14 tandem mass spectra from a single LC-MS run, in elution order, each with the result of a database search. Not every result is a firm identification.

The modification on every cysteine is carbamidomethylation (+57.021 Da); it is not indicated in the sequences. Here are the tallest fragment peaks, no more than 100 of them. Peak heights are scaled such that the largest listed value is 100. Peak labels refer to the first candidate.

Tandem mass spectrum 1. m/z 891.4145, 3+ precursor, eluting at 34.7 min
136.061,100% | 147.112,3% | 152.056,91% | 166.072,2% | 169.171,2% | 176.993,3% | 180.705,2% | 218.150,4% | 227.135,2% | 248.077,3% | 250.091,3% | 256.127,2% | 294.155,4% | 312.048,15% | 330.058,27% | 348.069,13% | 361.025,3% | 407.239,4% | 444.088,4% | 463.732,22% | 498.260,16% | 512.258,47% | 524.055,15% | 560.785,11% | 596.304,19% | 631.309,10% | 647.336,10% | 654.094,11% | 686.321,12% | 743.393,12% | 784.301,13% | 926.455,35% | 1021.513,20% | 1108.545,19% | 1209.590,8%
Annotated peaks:
147.11 y1 +K
218.15 y2 +A
647.34 y6
1021.51 y10
1108.55 y11 +S
1209.59 y12 +T
294.16 b3 +GVH
407.24 b4 +I
743.39 b7 +HQA
926.46 b10-H3PO4
463.73 b10-H3PO4(2+)
512.26 b11-H3PO4(2+)
560.79 b12-H3PO4(2+)
596.30 b13-H3PO4(2+)
256.13 internal PAS
Potential peptides: {"GVHIHQAGGS(ph)PPASSTSSSSLTNDVAK": "99%"}
Theoretical neutral mass: 2671.2239 Da

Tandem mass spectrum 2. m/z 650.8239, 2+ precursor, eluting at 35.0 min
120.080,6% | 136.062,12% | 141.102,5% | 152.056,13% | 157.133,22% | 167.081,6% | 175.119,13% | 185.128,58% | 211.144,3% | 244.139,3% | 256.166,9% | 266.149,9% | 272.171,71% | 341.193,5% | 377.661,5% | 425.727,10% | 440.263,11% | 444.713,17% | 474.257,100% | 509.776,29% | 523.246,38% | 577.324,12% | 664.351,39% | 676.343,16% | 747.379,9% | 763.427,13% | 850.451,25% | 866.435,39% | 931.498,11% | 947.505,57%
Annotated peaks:
175.12 y1 +R
272.17 y2 +P
523.25 y9(2+)
185.13 b2 +LA
256.17 b3 +A
341.19 y3-H3PO4
440.26 y4-H3PO4
577.32 y5-H3PO4
664.35 y6-H3PO4
763.43 y7-H3PO4
850.45 y8-H3PO4
425.73 y8-H3PO4(2+)
947.51 y9-H3PO4
474.26 y9-H3PO4(2+)
509.78 y10-H3PO4(2+)
931.50 b10-H3PO4
157.13 a2
Potential peptides: {"LAAPSVSHVS(ph)PR": "99%"}
Theoretical neutral mass: 1299.6337 Da

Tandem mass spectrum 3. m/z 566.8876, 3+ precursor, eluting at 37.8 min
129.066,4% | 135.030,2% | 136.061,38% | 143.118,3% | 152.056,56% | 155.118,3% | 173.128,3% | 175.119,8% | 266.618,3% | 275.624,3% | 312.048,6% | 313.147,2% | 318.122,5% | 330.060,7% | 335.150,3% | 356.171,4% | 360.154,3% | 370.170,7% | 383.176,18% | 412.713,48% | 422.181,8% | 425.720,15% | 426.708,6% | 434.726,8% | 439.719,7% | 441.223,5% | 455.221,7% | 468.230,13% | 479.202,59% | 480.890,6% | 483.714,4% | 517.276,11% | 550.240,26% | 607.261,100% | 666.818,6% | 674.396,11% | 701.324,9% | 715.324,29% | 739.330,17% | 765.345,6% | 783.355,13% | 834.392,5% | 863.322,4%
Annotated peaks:
175.12 y1 +R
335.15 y2 +C
422.18 y3 +S
479.20 y4 +G
550.24 y5 +A
275.62 y5(2+)
607.26 y6 +G
834.39 y9 +GGL
318.12 y2-NH3
266.62 y5-H2O(2+)
666.82 y13-H3PO4(2+)
Potential peptides: {"TS(ph)CRLS(ph)GGLGAGSCR": "60%", "T(ph)SCRLS(ph)GGLGAGSCR": "30%", "T(ph)S(ph)CRLSGGLGAGSCR": "5%"}

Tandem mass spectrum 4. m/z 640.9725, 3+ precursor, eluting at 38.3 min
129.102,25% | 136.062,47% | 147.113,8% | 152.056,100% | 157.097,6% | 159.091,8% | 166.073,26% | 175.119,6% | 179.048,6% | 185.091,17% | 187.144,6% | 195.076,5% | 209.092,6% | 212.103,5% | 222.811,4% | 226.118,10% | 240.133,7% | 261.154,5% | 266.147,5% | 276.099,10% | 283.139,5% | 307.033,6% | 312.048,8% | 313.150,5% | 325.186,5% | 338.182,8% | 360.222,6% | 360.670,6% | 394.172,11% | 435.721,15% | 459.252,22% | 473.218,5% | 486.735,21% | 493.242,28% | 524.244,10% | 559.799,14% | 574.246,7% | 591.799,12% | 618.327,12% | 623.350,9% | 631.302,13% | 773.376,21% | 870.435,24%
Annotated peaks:
147.11 y1 +K
261.15 y2 +N
459.25 y4 +PT
226.12 b2 +QP
283.14 b3 +G
623.35 b6 +QVI
129.10 y1-H2O
773.38 y8-H3PO4
870.44 y9-H3PO4
435.72 y9-H3PO4(2+)
209.09 b2-NH3
394.17 b4-NH3
493.24 b5-NH3
313.15 internal PTN
Potential peptides: {"QPGQVIGATTPSTGS(ph)PTNK": "55%", "QPGQVIGATTPS(ph)TGSPTNK": "15%", "QPGQVIGATTPST(ph)GSPTNK": "15%"}

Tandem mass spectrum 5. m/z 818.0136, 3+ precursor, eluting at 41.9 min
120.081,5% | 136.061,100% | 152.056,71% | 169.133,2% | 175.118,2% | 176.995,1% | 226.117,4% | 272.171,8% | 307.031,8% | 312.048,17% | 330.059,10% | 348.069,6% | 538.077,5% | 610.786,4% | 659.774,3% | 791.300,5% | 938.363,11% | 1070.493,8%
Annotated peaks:
175.12 y1 +R
272.17 y2 +P
659.77 y11(2+)
791.30 b7
938.36 b8 +F
610.79 y11-H3PO4(2+)
1070.49 b10-CH4SO
120.08 Imm-F
Potential peptides: {"RM(ox)EDEGGFPVPQENGQPES(ph)PR": "90%"}
Theoretical neutral mass: 2451.0162 Da

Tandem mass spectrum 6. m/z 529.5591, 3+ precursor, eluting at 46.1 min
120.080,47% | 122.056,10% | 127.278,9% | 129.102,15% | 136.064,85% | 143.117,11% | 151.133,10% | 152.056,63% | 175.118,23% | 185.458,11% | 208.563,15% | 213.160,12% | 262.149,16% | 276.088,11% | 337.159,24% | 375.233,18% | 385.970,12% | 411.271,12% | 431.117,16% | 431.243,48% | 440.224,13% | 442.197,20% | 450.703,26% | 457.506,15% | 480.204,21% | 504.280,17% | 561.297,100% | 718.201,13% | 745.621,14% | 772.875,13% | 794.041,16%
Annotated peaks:
175.12 y1 +R
262.15 y2 +S
375.23 y3 +L
504.28 y4 +E
561.30 y5 +G
337.16 b3 +AQH
120.08 Imm-F
Potential peptides: {"AQHPDYS(ph)FGELSR": "70%", "AQHPDY(ph)SFGELSR": "30%"}

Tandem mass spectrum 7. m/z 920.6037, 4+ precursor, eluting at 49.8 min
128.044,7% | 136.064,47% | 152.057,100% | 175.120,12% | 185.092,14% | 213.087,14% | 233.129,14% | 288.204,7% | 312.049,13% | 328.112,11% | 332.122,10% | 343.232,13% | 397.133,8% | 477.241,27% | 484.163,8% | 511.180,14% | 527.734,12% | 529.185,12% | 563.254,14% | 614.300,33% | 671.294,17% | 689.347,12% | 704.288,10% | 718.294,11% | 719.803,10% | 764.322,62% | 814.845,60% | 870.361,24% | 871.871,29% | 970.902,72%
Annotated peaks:
175.12 y1 +R
477.24 y4 +STN
614.30 y5 +H
527.73 y9(2+)
563.25 y10(2+) +A
671.29 y12(2+) +TD
764.32 y14(2+) +AD
814.85 y15(2+) +T
213.09 b2 +DP
328.11 b3 +D
529.19 b5 +SN
719.80 y13-H2O(2+)
870.36 y16-NH3(2+)
970.90 y18-H3PO4(2+)
397.13 b4-H2O
511.18 b5-H2O
185.09 a2
Potential peptides: {"DPDSNPYS(ph)LLDNTES(ph)DQTADTDASESHHSTNR": "30%", "DPDSNPY(ph)SLLDNTES(ph)DQTADTDASESHHSTNR": "30%", "DPDSNPYSLLDNT(ph)ES(ph)DQTADTDASESHHSTNR": "10%", "DPDS(ph)NPYSLLDNTES(ph)DQTADTDASESHHSTNR": "5%", "something else": "25%"}

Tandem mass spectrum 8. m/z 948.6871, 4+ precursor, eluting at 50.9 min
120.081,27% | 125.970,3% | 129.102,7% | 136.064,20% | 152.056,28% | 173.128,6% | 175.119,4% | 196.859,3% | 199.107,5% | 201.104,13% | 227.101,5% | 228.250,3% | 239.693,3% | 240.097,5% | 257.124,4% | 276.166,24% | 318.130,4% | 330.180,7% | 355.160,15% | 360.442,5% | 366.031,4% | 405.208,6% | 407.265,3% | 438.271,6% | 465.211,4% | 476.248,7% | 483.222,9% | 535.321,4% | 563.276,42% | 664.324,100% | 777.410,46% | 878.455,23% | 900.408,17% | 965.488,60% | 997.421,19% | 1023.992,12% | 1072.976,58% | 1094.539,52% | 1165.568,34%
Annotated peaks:
175.12 y1 +R
276.17 y2 +T
405.21 y3 +E
476.25 y4 +A
563.28 y5 +S
664.32 y6 +T
777.41 y7 +L
878.46 y8 +T
965.49 y9 +S
1094.54 y10 +E
1165.57 y11 +A
1072.98 b19(2+)
330.18 b3-H2O
1023.99 b19-H3PO4(2+)
173.13 a2
199.11 internal TP
227.10 internal EP
257.12 internal QQ
318.13 internal SET
355.16 internal QPE
483.22 internal QPEQ
120.08 Imm-F
Potential peptides: {"LSFASETPLEKEPHS(ph)PADQPEQQAESTLTSAETR": "40%", "LSFASET(ph)PLEKEPHSPADQPEQQAESTLTSAETR": "30%", "LS(ph)FASETPLEKEPHSPADQPEQQAESTLTSAETR": "10%", "LSFAS(ph)ETPLEKEPHSPADQPEQQAESTLTSAETR": "10%"}

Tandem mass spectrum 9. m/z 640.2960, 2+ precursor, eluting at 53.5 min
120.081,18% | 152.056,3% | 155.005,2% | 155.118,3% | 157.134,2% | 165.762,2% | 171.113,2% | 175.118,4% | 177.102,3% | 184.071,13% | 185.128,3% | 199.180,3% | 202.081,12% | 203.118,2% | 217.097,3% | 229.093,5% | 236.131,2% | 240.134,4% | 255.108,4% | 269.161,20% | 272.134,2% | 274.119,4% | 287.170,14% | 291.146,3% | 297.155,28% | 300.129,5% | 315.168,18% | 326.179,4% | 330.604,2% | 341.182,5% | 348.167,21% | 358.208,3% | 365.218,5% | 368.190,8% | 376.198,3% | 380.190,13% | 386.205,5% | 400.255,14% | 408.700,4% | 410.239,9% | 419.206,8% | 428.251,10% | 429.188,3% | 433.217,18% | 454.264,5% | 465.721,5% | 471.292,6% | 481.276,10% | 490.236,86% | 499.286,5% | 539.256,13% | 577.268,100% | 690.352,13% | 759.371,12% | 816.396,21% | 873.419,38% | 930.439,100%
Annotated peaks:
175.12 y1 +R
816.40 y6
408.70 y6(2+)
873.42 y7 +G
577.27 b5
429.19 b7(2+) +VT(ph)
759.37 b7-H3PO4
380.19 b7-H3PO4(2+)
120.08 Imm-F
Potential peptides: {"KPT(ph)GLVT(ph)FTR": "75%", "KPT(ph)GLVTFT(ph)R": "5%", "something else": "20%"}

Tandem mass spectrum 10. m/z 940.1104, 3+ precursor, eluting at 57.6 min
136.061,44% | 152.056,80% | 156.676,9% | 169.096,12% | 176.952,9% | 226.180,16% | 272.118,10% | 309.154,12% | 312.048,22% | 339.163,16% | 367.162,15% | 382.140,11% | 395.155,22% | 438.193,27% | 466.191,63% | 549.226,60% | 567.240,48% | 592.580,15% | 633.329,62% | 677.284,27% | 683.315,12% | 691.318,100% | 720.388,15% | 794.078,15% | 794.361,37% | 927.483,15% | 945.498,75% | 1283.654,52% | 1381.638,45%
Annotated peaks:
720.39 y7
945.50 y9 +PQ
1381.64 y13
691.32 y13(2+)
395.16 b4
466.19 b5 +A
567.24 b6 +T
794.36 b8 +QV
927.48 y9-H2O
1283.65 y13-H3PO4
549.23 b6-H2O
677.28 b7-H2O
367.16 a4
169.10 internal PA
Potential peptides: {"(pyro)-QEGPATQVDSAVGTLPATS(ph)PQSTSVQAK": "80%", "(pyro)-QEGPATQVDSAVGTLPAT(ph)SPQSTSVQAK": "10%"}

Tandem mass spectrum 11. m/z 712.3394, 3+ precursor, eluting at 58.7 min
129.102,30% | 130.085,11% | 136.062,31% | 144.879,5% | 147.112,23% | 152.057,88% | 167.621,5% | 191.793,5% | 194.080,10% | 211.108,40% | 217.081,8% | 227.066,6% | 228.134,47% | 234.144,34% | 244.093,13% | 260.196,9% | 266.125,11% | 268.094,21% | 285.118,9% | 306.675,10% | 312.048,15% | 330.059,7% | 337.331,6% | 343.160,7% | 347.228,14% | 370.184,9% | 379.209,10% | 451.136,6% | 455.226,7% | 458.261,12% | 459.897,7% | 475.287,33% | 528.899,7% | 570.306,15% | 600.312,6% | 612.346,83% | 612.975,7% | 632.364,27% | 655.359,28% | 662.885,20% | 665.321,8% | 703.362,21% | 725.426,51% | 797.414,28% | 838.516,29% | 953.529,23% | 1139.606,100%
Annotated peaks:
147.11 y1 +K
234.14 y2 +S
347.23 y3 +L
475.29 y4 +Q
612.35 y5 +H
306.68 y5(2+)
725.43 y6 +I
838.52 y7 +I
953.53 y8 +D
1139.61 y10 +GE
570.31 y10(2+)
655.36 y12(2+) +GL
228.13 b2 +VQ
343.16 b3 +D
129.10 y1-H2O
130.09 y1-NH3
458.26 y4-NH3
797.41 y15-H3PO4(2+)
211.11 b2-NH3
217.08 internal DT
244.09 internal QD
266.13 internal HQ
379.21 internal IHQ
Potential peptides: {"VQDTS(ph)NTGLGEDIIHQLSK": "70%", "VQDTSNT(ph)GLGEDIIHQLSK": "25%"}

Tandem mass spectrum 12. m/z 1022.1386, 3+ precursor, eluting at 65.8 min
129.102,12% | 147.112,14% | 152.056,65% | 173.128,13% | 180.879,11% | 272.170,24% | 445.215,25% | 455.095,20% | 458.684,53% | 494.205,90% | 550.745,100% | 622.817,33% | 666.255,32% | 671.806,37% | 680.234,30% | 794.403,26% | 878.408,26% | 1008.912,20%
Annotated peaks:
666.26 y6
878.41 y8 +LV
680.23 b6
458.68 b8(2+) +VH
494.21 b9(2+) +A
550.75 b10(2+) +L
671.81 b12(2+) +LE
445.22 b9-H3PO4(2+)
622.82 b12-H3PO4(2+)
794.40 b15-H3PO4(2+)
Potential peptides: {"RGSS(ph)PDVHALLEITEESDAVLVDKSDSD": "70%", "RGS(ph)SPDVHALLEITEESDAVLVDKSDSD": "20%"}

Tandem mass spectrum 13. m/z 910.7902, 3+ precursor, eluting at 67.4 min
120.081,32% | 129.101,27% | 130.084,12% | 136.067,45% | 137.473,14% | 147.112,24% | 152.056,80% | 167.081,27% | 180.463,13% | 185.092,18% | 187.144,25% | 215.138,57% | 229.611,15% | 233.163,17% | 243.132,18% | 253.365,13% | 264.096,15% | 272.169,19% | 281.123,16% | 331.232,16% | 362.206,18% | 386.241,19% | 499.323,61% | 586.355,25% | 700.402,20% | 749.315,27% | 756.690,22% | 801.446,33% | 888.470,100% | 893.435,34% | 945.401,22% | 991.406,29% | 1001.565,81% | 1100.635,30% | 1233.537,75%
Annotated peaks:
147.11 y1 +K
331.23 y3 +AL
499.32 y5 +PA
586.36 y6 +S
700.40 y7 +N
801.45 y8 +T
888.47 y9 +S
1001.57 y10 +L
1100.64 y11 +V
991.41 b8
1233.54 b10 +LE
129.10 y1-H2O
130.08 y1-NH3
893.44 b8-H3PO4
167.08 internal PS-H2O
185.09 internal PS
215.14 internal EL-CO
243.13 internal EL
Potential peptides: {"LPS(ph)QENELLENPSVVLSTNSPAALK": "85%", "something else": "15%"}
Theoretical neutral mass: 2729.3525 Da

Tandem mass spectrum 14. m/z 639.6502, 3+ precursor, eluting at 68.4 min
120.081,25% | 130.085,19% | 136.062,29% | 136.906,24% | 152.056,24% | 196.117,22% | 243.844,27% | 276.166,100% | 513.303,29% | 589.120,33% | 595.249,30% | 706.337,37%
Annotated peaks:
276.17 y2 +TR
706.34 y6
513.30 b5
120.08 Imm-F
Potential peptides: {"KSPLSSILFS(ph)ALDSDTR": "25%", "KSPLSS(ph)ILFSALDSDTR": "20%", "KS(ph)PLSSILFSALDSDTR": "10%", "something else": "45%"}

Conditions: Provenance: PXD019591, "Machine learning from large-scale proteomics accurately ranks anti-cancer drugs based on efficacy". Biological source: Homo sapiens. Sample conditions: material: cancer cell line. Protein cleavage by trypsin. Spectra from Q Exactive Plus.